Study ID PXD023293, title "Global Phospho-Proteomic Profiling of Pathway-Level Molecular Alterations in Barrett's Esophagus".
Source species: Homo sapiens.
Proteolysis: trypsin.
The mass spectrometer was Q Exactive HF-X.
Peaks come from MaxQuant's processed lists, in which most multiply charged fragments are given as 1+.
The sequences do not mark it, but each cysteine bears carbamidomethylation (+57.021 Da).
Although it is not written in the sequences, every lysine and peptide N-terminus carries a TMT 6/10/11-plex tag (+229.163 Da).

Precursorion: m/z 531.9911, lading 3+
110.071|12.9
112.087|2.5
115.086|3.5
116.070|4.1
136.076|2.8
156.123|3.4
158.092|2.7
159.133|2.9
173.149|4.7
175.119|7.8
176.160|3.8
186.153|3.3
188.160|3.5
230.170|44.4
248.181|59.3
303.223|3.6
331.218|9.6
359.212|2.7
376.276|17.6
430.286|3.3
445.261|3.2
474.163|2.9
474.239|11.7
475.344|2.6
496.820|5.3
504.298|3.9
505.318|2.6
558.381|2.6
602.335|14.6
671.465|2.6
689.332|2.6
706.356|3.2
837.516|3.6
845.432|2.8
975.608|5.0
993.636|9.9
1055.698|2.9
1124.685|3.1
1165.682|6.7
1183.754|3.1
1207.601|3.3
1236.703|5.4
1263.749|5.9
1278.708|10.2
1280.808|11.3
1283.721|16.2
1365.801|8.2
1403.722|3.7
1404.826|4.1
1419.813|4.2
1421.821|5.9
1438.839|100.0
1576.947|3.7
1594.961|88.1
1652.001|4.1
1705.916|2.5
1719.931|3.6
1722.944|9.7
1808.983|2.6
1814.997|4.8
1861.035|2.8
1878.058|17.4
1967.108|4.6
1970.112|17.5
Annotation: 230.170 (tag ion), 376.276 (y1), 602.335 (b4), 331.218 (b1), 1263.749 (y7), 496.820 (y4 2+), 975.608 (y4-NH3), 303.223 (a1), 430.286 (b2)
Putative peptide: TVGDQMKK (prob. 90%)
PTMs: only the fixed ones | Theoretical neutral mass: 1592.9528 Da | Intensity explained: 17% | Bond coverage: 4 of 7 | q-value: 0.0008 | Organism: Homo sapiens | Neutral mass: 1592.951 Da | Order not shown by the fragments: G3-D4, Q5-K7